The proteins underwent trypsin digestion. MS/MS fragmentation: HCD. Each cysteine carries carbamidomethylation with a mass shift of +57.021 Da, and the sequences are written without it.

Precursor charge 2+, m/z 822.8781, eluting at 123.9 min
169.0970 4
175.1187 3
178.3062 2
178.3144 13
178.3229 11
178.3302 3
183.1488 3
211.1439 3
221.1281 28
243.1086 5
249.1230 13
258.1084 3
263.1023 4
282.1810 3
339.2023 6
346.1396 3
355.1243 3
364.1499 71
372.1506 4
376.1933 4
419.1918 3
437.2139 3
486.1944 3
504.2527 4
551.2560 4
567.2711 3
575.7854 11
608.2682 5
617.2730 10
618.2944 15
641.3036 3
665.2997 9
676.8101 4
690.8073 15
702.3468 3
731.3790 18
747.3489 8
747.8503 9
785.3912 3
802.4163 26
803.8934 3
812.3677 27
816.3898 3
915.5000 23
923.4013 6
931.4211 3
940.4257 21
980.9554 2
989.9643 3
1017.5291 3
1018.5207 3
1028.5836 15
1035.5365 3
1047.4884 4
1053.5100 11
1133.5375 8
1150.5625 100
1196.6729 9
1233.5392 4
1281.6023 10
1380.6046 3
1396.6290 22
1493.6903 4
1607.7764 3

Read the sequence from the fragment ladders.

In neutral form, the 2+ precursor at m/z 822.8781 has a mass of 1643.742 Da.

y ladder (C-terminus first), start = water + proton (19.018):
y ion 437.2139: +418.1961 = a stretch of undetermined residues
y ion 551.2560: +114.0421 = N
y ion 665.2997: +114.0437 = N
y ion 812.3677: +147.0680 = F
y ion 940.4257: +128.0580 = Q
y ion 1053.5100: +113.0843 = L/I
y ion 1150.5625: +97.0525 = P
y ion 1281.6023: +131.0398 = M
y ion 1396.6290: +115.0267 = D
Final y -> MH+: 248.12 = possibly F + T (order not shown)

In the b series, reading runs from the N-terminus and begins at a proton (1.007):
b2 249.1230: +248.1157 = possibly F + T (order not shown)
b3 364.1499: +115.0269 = D

Result: [248.1157 Da]DMPLQFNN[418.1961 Da], incomplete where a mass is shown. I and L are not distinguished.

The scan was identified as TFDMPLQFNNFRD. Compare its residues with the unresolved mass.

The gap of 248.1157 is TF, calculated 248.116.
The gap of 418.1961 is FRD, calculated 418.196.
Peptide mass: 1643.740 Da (calculated).

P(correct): 99%
Ions assigned:
183.1488	internal-PL-CO
211.1439	internal-PL
221.1281	a2
249.1230	b2
263.1023	internal-FD
339.2023	internal-PLQ
346.1396	b3-H2O
364.1499	b3
437.2139	y3
551.2560	y4
567.2711	y9-NH3^2
575.7854	y9^2
641.3036	y10^2
665.2997	y5
747.3489	b12-H2O^2
747.8503	b12-NH3^2
812.3677	y6
923.4013	y7-NH3
940.4257	y7
1053.5100	y8
1133.5375	y9-NH3
1150.5625	y9
1281.6023	y10
1396.6290	y11
1493.6903	b12-H2O
Probably mixed in: AGHWHLNDTSNFLLNQENPALIALNQSNR/4 at m/z 822.66, with y1 175.1187, y3 376.1933, y4 504.2527, y5 618.2944, b6 702.3468, y6 731.3790, y7 802.4163, b7 816.3898, y8 915.5000, b8 931.4211, y9 1028.5836, y11 1196.6729, b11 1233.5392, b12 1380.6046